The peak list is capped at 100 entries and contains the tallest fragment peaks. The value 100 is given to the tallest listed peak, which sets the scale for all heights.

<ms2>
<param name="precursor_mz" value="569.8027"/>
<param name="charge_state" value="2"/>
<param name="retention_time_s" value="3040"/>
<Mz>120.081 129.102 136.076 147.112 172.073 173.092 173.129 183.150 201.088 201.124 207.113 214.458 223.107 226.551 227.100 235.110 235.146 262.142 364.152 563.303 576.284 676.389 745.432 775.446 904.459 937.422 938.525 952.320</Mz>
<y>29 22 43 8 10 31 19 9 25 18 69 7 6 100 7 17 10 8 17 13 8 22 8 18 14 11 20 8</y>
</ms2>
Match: AEYVLSTLDK
Estimated probability: 0.99
Other candidates: none in contention
Modifications: none; Elemental formula: C51H83N11O18; Calculated monoisotopic mass: 1137.5918 Da; Mass error: -0.8 ppm; Intensity explained: 39%
Peak labels:
y1-H2O 129.102
imm Y 136.076
y1 147.112
a2 173.092
b2 201.088
y2 262.142
b3 364.152
y5 563.303
y6 676.389
y7 775.446
y8 938.525

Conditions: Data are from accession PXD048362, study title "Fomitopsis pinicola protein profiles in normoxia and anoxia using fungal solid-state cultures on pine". The sample under study is from Fomitopsis pinicola. Protein digestion was performed with trypsin. Spectra were acquired on Orbitrap Exploris 480.